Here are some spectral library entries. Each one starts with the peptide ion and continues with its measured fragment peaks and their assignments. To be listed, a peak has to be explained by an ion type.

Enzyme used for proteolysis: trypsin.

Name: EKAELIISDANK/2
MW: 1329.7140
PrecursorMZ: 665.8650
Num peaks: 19
129.102 100 y1-H2O
130.086 3 y1-NH3
147.112 5 y1
201.087 6 int(AE)
240.134 37 b2-H2O
258.144 5 b2
261.155 13 y2
311.171 7 b3-H2O
314.170 4 int(AEL)
332.192 19 y3
427.255 5 int(AELI)
440.216 5 b4-H2O
447.218 4 y4
534.251 20 y5
647.335 28 y6
760.415 17 y7
873.499 11 y8
1002.542 13 y9
1073.579 14 y10
Certainty: 99%

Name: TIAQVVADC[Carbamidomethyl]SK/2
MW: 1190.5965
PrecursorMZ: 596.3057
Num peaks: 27
84.044 2 Imm-Q-NH3
84.081 1 Imm-K-NH3
86.096 10 Imm-L/I
101.071 14 Imm-Q
129.102 2 y1-H2O
133.043 1 Imm-C(cam)
143.117 2 int(VA-CO)
147.112 1 y1
171.113 1 int(VA)
187.144 100 a2
200.103 23 int(AQ)
215.139 38 b2
234.144 2 y2
248.069 1 int(C[Carbamidomethyl]S)
286.175 8 b3
299.171 8 int(AQV)
394.175 14 y3
398.241 2 int(AQVV)
414.236 3 b4
509.205 9 y4
513.300 1 b5
580.238 22 y5
679.307 27 y6
778.375 21 y7
889.411 7 y8-NH3
906.427 5 y8
977.469 21 y9
Certainty: 99%